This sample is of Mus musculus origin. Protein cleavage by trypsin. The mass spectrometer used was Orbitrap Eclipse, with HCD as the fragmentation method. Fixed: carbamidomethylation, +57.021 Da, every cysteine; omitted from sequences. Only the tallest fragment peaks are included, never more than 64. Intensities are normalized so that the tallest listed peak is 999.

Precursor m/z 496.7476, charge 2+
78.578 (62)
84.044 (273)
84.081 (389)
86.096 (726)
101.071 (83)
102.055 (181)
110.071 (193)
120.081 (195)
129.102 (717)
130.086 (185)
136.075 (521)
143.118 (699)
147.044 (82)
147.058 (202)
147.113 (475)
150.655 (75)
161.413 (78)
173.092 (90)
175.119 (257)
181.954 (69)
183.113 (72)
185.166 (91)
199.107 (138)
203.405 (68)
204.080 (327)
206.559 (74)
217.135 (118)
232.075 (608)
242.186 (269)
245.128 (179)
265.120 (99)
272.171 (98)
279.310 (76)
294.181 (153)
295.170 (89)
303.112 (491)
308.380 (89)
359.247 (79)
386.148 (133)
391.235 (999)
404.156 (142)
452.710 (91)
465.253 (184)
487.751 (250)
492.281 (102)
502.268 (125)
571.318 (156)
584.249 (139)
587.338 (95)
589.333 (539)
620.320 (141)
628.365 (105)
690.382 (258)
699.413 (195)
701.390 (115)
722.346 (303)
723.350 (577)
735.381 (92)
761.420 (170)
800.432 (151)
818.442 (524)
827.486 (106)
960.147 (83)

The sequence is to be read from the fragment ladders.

Given a precursor m/z of 496.7476 and a charge of 2+, the neutral mass equals 991.481 Da.

y fragments, read from the C-terminus, starting with one water and one proton (19.018):
y1 147.113: +128.095 = K
y2 294.181: +147.068 = F
y3 391.235: +97.054 = P
y4 492.281: +101.046 = T
y5 589.333: +97.052 = P
y6 690.382: +101.049 = T
y7 761.420: +71.038 = A
y8 818.442: +57.022 = G
End of the y ladder to MH+: 174.05 = a mass that would fit S + S

b-ion ladder, read starting at the N-terminus, from a single proton (1.007):
b2 232.075: +231.068 = a gap (could be A + C(+57.02), in either order)
b3 303.112: +71.037 = A
b4 404.156: +101.044 = T

That gives [174.05]GATPTPFK; these steps do not settle the rest.

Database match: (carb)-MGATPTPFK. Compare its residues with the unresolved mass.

(carb)-M accounts for the 174.05 gap (calc. 174.046).
Total: 991.480 Da calculated, 991.481 Da from the precursor.

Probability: 90%
What each peak is: 84.081 is K-17 immonium; 120.081 is F immonium; 129.102 is y1-18; 130.086 is y1-17; 147.058 is a1; 147.113 is y1; 173.092 is internal AT; 199.107 is internal TP; 204.080 is a2; 217.135 is internal PF-28; 232.075 is b2; 245.128 is internal PF; 294.181 is y2; 295.170 is y5(2+); 303.112 is b3; 386.148 is b4-18; 391.235 is y3; 404.156 is b4; 492.281 is y4; 571.318 is y5-18; 584.249 is b6-18; 589.333 is y5; 690.382 is y6; 761.420 is y7; 800.432 is y8-18; 818.442 is y8